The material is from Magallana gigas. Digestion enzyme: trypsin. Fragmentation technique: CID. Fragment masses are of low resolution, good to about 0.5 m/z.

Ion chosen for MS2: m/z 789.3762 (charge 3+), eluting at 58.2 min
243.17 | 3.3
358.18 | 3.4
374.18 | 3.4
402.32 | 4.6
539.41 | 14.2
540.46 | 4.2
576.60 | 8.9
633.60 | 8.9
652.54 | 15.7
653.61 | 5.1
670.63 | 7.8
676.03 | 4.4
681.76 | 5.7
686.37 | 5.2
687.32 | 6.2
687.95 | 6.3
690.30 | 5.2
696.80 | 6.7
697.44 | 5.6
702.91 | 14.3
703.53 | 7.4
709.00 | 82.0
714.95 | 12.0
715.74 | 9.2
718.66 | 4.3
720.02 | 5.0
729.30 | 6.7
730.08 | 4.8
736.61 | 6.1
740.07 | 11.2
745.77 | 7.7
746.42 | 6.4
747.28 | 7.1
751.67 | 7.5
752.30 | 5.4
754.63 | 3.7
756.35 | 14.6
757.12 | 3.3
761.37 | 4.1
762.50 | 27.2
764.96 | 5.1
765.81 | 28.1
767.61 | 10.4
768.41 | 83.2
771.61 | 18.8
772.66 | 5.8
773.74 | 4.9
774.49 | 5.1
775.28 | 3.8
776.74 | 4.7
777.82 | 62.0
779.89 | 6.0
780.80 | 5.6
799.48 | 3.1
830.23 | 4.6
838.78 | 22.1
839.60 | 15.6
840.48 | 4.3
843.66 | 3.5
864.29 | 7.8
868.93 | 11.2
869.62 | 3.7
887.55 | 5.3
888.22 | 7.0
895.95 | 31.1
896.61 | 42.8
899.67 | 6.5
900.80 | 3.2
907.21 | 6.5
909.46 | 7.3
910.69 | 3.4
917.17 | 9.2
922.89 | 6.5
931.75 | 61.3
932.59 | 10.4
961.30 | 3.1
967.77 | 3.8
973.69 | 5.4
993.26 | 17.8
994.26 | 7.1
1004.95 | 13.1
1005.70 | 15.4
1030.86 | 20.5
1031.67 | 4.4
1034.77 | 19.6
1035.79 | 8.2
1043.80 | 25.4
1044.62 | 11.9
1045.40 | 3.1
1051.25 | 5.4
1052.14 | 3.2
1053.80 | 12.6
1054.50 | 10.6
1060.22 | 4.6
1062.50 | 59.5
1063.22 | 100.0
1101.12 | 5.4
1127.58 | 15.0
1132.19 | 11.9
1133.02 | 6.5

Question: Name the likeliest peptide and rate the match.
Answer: IEDM(ox)ANM(ox)TYLNEASVLHNLR (99%)

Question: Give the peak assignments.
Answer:
- 243.17: b2
- 358.18: b3
- 402.32: y3
- 539.41: y4
- 540.46: y4 M+1
- 633.60: y11++
- 652.54: y5
- 653.61: y5 M+1
- 690.30: b6
- 709.00: y18+++
- 714.95: y12++
- 751.67: y6
- 765.81: y13++
- 838.78: y7
- 895.95: y15++
- 931.75: y16++
- 1004.95: y17++
- 1053.80: y18-H2O++
- 1062.50: y18++

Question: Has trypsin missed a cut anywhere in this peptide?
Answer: Missed sites: 0.

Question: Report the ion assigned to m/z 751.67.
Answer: It is y6 at m/z 751.67: the last 6 residues (VLHNLR), charge 1+.

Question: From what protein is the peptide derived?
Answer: Myosin heavy chain, striated muscle (CGI_10025109, K1QRU8), residues 89 to 108; number of other genes with the same peptide: 2.

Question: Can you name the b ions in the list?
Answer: b2, b3 and b6.